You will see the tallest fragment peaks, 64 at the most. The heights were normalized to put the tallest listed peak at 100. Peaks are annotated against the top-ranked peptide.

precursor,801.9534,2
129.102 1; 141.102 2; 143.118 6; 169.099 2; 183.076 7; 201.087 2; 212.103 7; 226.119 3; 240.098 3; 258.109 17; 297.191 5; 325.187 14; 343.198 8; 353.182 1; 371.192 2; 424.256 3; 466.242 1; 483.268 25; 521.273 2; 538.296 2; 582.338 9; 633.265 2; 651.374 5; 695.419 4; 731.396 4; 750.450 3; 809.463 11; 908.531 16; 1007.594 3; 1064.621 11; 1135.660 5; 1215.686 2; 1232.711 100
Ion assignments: int(PA-28) (141.102) | int(PA) (169.099) | b2-18 (183.076) | b2 (201.087) | int(GPG) (212.103) | int(PAG) (226.119) | b3-18 (240.098) | b3 (258.109) | int(PAGV) (325.187) | a4 (343.198) | b4-18 (353.182) | b4 (371.192) | int(NIVP) (424.256) | y5-17 (466.242) | y5 (483.268) | b6-18 (521.273) | int(PAGVVN) (538.296) | y6 (582.338) | y7 (695.419) | y8 (809.463) | y9 (908.531) | y10 (1007.594) | y11 (1064.621) | y12 (1135.660) | y13-17 (1215.686) | y13 (1232.711)
First choice: EAGIPAGVVNIVPGPGR, probability 0.99
Modified residues: none
Calculated monoisotopic mass: 1601.8889 Da
Precursor mass error: +2.1 ppm
Matched intensity: 91%
Bond coverage: 11 of 16
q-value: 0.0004
Neutral mass: 1601.892 Da

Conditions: The peptides come from proteins digested with trypsin.